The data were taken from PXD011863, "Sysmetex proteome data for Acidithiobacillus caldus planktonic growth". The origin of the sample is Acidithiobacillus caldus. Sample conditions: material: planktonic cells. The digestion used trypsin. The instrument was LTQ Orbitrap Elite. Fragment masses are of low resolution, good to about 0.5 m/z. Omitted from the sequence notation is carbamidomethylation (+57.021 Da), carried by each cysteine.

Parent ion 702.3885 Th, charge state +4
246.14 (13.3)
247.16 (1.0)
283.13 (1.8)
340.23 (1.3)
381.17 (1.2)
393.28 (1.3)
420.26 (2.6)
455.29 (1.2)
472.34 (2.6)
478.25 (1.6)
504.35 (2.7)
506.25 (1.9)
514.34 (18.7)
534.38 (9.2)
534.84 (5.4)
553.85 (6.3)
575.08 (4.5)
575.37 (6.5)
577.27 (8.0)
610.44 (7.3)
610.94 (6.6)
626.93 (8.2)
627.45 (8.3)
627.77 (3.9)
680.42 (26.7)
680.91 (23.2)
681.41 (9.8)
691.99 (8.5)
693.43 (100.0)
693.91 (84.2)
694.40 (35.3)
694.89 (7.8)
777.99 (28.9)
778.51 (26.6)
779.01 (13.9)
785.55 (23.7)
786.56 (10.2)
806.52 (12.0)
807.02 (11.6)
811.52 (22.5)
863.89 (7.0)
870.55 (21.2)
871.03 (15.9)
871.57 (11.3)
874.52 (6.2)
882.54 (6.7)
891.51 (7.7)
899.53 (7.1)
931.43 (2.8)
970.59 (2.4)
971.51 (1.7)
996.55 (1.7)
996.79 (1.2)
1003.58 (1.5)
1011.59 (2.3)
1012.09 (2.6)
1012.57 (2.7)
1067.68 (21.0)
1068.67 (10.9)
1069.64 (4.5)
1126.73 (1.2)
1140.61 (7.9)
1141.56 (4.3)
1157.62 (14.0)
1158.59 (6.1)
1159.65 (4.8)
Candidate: LRREGQVPAVLYGDGKPANPLSLEAR
Confidence: almost certain, 99%
Lower-ranked matches: none in contention
Modifications: none
Formula: C123H204N38O37
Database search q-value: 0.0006
Measured neutral mass: 2805.525 Da
Order not fixed by the main ion series: L1-V7, P8-A9, G13-D14, P20-L21, S22-E24, A25-R26
Matched peaks: 246.14 is y(2); 420.26 is b(7)++; 504.35 is b(9)++; 534.38 is y(10)++; 553.85 is b(10)++; 575.37 is y(5); 610.44 is b(11)++; 626.93 is y(12)++; 691.99 is b(12)++; 777.99 is b(14)++; 785.55 is y(7); 786.56 is y(7) iso1; 806.52 is b(15)++; 811.52 is a(7) or b(23)+++; 870.55 is b(16)++; 882.54 is y(8)-NH3; 891.51 is y(17)-H2O++; 899.53 is y(8); 970.59 is y(9); 971.51 is y(9) iso1; 1011.59 is b(19)++; 1067.68 is y(10); 1068.67 is y(10) iso1